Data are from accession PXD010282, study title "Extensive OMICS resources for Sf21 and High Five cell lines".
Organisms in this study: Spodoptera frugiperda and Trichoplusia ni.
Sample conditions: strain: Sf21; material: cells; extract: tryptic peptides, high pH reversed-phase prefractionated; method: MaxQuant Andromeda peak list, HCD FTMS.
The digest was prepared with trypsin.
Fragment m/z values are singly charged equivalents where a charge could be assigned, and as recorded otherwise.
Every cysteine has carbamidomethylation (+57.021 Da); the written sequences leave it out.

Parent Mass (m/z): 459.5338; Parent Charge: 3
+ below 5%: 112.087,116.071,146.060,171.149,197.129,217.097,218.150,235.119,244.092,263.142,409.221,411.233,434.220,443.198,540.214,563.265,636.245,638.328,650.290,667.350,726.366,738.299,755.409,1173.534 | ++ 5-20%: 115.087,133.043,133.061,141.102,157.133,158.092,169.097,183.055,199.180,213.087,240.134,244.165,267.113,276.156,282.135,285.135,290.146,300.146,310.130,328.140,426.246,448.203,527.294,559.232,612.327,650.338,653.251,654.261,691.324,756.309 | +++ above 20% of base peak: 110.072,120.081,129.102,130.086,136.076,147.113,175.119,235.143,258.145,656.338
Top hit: W(kyn)HPDNFQGDEK, probability 0.90
Modified residues: oxidation to kynurenine on W1
Molecular formula: C60H81N17O21
Calculated mass: 1375.5793 Da
Explained intensity: 50%
Cleavages seen: 6 of 10
Measured neutral mass: 1375.580 Da
Peak assignments: 110.072 (imm H); 120.081 (imm F); 129.102 (y1-H2O); 130.086 (y1-NH3); 147.113 (y1); 213.087 (int. PD); 235.119 (int. HP); 258.145 (y2-H2O); 276.156 (y2); 300.146 (a2); 310.130 (b2-H2O); 328.140 (b2); 448.203 (y4); 540.214 (b4); 559.232 (y5-NH3); 636.245 (b5-H2O); 654.261 (b5)